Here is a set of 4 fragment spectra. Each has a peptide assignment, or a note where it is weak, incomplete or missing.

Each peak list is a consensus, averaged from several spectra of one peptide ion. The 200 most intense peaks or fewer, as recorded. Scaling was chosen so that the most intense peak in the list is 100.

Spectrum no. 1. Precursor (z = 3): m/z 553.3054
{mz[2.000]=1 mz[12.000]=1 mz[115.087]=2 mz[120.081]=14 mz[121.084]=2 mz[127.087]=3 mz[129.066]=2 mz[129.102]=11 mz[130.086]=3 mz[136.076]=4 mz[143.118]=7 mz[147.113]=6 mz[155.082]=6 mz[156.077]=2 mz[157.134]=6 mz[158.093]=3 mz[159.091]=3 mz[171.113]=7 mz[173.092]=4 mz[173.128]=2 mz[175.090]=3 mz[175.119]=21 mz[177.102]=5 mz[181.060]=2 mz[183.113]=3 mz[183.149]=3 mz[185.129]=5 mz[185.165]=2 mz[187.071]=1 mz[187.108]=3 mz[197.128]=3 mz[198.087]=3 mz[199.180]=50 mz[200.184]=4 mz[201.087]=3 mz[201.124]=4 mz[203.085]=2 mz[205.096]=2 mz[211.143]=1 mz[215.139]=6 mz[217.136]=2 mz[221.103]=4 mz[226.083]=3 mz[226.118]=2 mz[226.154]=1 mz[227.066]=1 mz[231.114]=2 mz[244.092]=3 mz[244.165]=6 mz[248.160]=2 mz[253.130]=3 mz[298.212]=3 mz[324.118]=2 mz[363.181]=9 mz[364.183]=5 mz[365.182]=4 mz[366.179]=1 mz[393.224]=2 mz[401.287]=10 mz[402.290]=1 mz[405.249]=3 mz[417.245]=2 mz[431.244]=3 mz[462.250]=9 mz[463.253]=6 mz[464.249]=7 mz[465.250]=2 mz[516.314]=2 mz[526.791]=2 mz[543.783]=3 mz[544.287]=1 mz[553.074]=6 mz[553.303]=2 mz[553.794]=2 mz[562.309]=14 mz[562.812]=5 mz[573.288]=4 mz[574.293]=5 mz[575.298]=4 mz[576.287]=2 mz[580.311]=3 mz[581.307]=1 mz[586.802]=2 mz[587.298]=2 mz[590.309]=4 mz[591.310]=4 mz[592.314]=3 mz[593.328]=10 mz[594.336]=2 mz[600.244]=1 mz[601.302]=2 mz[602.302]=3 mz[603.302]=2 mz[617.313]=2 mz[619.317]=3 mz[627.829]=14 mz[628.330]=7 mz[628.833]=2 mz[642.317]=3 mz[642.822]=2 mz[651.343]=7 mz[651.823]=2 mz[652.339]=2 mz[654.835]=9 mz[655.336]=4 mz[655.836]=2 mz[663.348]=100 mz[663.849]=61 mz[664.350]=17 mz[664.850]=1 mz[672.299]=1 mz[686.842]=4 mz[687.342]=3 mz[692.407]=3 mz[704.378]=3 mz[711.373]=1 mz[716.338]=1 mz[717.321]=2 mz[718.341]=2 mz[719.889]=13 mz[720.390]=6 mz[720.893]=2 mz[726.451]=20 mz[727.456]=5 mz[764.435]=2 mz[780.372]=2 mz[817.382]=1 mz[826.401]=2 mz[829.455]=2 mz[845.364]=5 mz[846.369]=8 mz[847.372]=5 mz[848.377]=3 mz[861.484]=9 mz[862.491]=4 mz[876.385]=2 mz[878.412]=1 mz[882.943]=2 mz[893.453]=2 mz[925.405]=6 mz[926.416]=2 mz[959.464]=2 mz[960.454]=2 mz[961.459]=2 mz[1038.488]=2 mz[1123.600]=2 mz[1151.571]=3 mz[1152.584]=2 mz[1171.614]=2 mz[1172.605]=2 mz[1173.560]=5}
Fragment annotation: y1 = 175.119, y3 = 401.287, y4 = 516.314, y6 = 726.451, y10 = 1171.614, y1-NH3 = 158.093, a2 = 199.180, prec 3+ = 553.303, prec 2+ = 829.455, a2 iso1 = 200.184, y3 iso1 = 402.290, y6 iso1 = 727.456, y10 iso1 = 1172.605
ID: LIA[+42.0470]M[+15.9949]AENMPIDILR - low; or LIA[+42.0470]MAENM[+15.9949]PIDILR - very low
The site of the modification is ambiguous.
From protein: ATP phosphoribosyltransferase (hisG, P60757)

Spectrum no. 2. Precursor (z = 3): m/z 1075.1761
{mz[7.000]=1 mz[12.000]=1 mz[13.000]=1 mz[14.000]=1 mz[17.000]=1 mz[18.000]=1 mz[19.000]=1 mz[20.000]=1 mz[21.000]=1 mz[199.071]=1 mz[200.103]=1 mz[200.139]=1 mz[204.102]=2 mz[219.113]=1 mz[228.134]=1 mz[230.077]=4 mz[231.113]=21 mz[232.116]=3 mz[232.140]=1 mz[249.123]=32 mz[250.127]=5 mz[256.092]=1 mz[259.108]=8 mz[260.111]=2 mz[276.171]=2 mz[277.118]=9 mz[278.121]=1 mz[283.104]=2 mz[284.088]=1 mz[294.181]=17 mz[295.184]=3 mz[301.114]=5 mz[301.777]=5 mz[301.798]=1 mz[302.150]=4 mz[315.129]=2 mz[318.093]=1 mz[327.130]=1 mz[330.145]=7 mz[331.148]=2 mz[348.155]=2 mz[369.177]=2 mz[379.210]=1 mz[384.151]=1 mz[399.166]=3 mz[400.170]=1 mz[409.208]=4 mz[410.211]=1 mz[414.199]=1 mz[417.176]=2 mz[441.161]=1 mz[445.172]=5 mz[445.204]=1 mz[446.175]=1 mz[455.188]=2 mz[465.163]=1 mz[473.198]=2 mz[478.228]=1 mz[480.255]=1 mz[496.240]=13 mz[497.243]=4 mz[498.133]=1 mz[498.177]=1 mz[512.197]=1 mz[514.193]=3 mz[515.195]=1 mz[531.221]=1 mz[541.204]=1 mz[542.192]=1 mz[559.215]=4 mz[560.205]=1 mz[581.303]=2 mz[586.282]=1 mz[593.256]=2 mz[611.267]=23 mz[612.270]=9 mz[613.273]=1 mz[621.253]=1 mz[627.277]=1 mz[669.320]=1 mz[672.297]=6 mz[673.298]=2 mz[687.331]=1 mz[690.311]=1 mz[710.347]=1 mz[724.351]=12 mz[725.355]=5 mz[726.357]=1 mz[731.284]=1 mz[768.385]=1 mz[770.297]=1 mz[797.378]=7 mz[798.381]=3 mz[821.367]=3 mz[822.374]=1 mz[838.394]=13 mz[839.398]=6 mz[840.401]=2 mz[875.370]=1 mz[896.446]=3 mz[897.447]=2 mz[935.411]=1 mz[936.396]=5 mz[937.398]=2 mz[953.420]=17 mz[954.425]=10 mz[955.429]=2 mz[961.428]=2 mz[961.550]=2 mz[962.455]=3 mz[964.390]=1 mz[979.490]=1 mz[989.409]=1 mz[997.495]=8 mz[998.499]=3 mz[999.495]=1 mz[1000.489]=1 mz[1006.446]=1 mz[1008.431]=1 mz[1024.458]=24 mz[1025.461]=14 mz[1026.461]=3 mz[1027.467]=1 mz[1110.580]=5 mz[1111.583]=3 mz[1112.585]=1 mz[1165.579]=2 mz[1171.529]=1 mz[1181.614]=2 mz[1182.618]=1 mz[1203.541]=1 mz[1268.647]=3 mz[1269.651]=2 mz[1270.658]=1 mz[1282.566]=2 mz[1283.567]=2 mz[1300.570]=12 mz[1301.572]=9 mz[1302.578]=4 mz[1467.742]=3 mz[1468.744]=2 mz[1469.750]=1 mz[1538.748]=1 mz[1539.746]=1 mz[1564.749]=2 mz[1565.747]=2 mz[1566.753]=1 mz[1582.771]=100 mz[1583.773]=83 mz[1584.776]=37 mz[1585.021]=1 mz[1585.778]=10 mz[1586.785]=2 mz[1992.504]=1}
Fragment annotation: y2 = 294.181, y3 = 409.208, y4 = 496.240, y5 = 611.267, y6 = 724.351, y7 = 838.394, y8 = 953.420, y9 = 1024.458, y10 = 1171.529, y11 = 1300.570, y2-H2O = 276.171, y4-H2O = 478.228, y5-H2O = 593.256, y7-NH3 = 821.367, y8-H2O = 935.411, y8-NH3 = 936.396, y9-H2O = 1006.446, y11-H2O = 1282.566, internal ADN = 301.114, internal DSD = 318.093, internal EFA-H2O = 330.145, internal EFA = 348.155, internal ADNL = 414.199, internal DSDF = 465.163, y2 iso1 = 295.184, internal EFA-H2O iso1 = 331.148, y3 iso1 = 410.211, y4 iso1 = 497.243, y5 iso1 = 612.270, y5 iso2 = 613.273, y6 iso1 = 725.355, y6 iso2 = 726.357, y7-NH3 iso1 = 822.374, y7 iso1 = 839.398, y7 iso2 = 840.401, y8-NH3 iso1 = 937.398, y8 iso1 = 954.425, y8 iso2 = 955.429, y9 iso1 = 1025.461, y9 iso2 = 1026.461, y9 iso3 = 1027.467, y11-H2O iso1 = 1283.567, y11 iso1 = 1301.572, y11 iso2 = 1302.578
ID: LGIVKPWNST[+79.9663]WFANTKEFADNLDSDFK - very low; or LGIVKPWNS[+79.9663]TWFANTKEFADNLDSDFK - very low; or LGIVKPWNSTWFANT[+79.9663]KEFADNLDSDFK - very low
The site of the modification is ambiguous.
From protein: Small ribosomal subunit protein uS3 (rpsC, P0A7V3)

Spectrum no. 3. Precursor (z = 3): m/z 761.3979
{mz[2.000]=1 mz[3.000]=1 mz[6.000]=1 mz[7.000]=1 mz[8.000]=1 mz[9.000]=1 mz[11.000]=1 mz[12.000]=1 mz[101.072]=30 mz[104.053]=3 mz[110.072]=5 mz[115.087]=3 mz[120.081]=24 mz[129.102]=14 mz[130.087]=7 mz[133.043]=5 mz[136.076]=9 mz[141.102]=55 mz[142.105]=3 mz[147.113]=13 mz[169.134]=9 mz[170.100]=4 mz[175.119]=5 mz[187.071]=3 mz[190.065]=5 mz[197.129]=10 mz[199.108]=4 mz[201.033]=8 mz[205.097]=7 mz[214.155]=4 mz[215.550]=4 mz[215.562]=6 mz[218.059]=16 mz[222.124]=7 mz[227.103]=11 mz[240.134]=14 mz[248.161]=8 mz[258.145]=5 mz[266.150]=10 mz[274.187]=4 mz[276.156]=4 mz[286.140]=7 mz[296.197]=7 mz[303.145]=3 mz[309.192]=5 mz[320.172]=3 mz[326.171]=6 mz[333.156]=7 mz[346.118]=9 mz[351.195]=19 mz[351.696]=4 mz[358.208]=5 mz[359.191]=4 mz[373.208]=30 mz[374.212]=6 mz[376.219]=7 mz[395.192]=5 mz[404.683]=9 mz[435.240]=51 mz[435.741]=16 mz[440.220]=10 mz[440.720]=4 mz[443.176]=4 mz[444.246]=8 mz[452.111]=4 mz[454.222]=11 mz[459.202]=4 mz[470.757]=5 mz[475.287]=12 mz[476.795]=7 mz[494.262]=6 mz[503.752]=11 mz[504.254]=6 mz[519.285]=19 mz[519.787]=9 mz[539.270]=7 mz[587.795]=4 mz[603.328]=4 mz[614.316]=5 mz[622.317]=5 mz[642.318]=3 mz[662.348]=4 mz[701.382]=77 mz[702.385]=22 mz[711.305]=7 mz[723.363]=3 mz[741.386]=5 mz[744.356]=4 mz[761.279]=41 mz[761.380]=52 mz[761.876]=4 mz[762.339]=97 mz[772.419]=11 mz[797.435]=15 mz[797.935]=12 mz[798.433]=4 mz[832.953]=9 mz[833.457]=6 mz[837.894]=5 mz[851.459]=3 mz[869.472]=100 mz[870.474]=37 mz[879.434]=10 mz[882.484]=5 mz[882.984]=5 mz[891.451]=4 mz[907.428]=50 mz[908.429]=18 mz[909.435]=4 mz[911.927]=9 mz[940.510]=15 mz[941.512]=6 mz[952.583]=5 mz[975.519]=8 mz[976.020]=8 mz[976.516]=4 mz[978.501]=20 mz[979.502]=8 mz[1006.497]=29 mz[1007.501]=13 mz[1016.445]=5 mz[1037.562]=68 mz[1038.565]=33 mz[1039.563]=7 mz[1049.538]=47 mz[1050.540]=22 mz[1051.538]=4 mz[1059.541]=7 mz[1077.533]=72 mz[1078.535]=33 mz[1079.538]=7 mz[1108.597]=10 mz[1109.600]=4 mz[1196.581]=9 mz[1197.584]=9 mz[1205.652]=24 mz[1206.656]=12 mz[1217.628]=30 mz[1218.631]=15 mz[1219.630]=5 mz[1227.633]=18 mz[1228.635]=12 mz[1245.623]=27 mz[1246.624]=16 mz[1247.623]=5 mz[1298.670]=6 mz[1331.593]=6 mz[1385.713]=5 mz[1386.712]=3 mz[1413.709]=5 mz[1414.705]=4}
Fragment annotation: y1 = 147.113, y2 = 248.161, y3 = 376.219, y4 = 475.287, y6 = 701.382, y6 2+ = 351.195, y7 = 772.419, y8 = 869.472, y8 2+ = 435.240, y9 = 940.510, y9 2+ = 470.757, y10 = 1037.562, y10 2+ = 519.285, y11 = 1108.597, y12 = 1205.652, y12 2+ = 603.328, y20 2+ = 975.519, b2 = 205.097, b3 = 333.156, b7 = 711.305, b9 = 907.428, b10 = 1006.497, b11 = 1077.533, b13 = 1245.623, b15 = 1413.709, y1-H2O = 129.102, y1-NH3 = 130.087, y3-H2O = 358.208, y3-NH3 = 359.191, y8-H2O = 851.459, a9 = 879.434, a10 = 978.501, a11 = 1049.538, a13 = 1217.628, a15 = 1385.713, internal PV-CO = 169.134, internal PV = 197.129, internal PE-CO = 199.108, internal PE = 227.103, internal APA = 240.134, internal PAP = 266.150, internal PVV = 296.197, internal PEV = 326.171, internal PAPE = 395.192, internal PAPEV = 494.262, internal PAPEVQ = 622.317, imm(Q) = 101.072, imm(F) = 120.081, y6 2+ iso1 = 351.696, y8 2+ iso1 = 435.741, y10 2+ iso1 = 519.787, y6 iso1 = 702.385, y8 iso1 = 870.474, b9 iso1 = 908.429, b9 iso2 = 909.435, y9 iso1 = 941.512, y20 2+ iso1 = 976.020, y20 2+ iso2 = 976.516, a10 iso1 = 979.502, b10 iso1 = 1007.501, y10 iso1 = 1038.565, y10 iso2 = 1039.563, a11 iso1 = 1050.540, a11 iso2 = 1051.538, b11 iso1 = 1078.535, b11 iso2 = 1079.538, y11 iso1 = 1109.600, y12 iso1 = 1206.656, a13 iso1 = 1218.631, a13 iso2 = 1219.630, b13 iso1 = 1246.624, b13 iso2 = 1247.623, a15 iso1 = 1386.712, b15 iso1 = 1414.705
ID: FGQGEVAPVVAPAPAPAPEVQTK with a sodium ion in place of a proton (+21.982 Da) (unlocalised) - very high

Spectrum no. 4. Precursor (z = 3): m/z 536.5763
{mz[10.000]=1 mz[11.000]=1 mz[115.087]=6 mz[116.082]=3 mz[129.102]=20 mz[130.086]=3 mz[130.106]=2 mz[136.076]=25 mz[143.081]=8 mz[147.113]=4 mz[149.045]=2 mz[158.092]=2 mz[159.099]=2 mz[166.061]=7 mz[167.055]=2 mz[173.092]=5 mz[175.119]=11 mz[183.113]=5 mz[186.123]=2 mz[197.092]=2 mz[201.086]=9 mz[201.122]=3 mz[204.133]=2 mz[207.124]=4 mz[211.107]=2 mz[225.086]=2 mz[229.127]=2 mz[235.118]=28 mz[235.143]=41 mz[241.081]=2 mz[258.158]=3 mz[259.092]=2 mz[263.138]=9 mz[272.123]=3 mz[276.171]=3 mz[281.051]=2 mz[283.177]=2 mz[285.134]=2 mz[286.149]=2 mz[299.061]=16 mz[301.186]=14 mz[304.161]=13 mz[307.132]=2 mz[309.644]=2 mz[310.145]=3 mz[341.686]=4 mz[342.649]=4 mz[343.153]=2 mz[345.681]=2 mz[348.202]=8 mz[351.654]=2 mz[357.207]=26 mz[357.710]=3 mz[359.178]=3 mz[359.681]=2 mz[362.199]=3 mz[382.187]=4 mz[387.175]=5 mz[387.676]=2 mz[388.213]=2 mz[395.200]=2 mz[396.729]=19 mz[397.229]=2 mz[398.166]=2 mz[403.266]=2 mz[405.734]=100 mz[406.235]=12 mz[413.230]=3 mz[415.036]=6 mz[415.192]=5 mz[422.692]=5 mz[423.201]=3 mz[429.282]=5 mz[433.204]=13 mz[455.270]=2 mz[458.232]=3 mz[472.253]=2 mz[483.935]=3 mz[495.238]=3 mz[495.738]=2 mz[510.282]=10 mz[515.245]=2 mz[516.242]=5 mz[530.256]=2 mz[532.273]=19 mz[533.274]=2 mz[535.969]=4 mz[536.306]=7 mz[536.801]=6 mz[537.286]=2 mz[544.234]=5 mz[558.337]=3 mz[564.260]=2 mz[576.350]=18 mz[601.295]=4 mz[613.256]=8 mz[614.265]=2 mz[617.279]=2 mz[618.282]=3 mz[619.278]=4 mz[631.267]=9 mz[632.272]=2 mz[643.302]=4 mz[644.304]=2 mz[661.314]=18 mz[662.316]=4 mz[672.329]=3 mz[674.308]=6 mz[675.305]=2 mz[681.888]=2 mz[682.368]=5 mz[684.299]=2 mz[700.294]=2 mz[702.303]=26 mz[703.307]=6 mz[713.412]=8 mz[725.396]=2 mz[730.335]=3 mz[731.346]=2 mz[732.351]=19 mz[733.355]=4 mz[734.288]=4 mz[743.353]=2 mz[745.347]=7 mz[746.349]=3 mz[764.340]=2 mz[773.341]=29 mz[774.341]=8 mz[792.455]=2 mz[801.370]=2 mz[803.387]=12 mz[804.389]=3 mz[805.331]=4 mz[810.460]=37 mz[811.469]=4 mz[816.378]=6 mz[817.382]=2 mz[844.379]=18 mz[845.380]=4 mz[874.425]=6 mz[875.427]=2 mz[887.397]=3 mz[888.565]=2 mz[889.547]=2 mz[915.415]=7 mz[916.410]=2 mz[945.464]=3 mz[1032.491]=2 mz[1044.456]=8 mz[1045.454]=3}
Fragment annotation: y1 = 175.119, y2 = 304.161, y3 = 433.204, y4 = 532.273, y5 = 661.314, y6 = 732.351, y7 = 803.387, y8 = 874.425, y9 = 945.464, y10 = 1032.491, b6 = 734.288, b7 = 805.331, y1-NH3 = 158.092, y2-H2O = 286.149, y3-H2O = 415.192, y4-NH3 = 515.245, y5-H2O = 643.302, y4 iso1 = 533.274, y5-H2O iso1 = 644.304, y5 iso1 = 662.316, y6 iso1 = 733.355, y7 iso1 = 804.389, y8 iso1 = 875.427
ID: RE[+31.9898]EESAAAAEVEER - very high
Formula: C62H102N20O30; From protein: DNA-binding protein H-NS (hns, P0ACF8); Order not fixed by the main ion series: R1-E4

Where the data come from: The sample is from Escherichia coli. Which fragmentation method? HCD.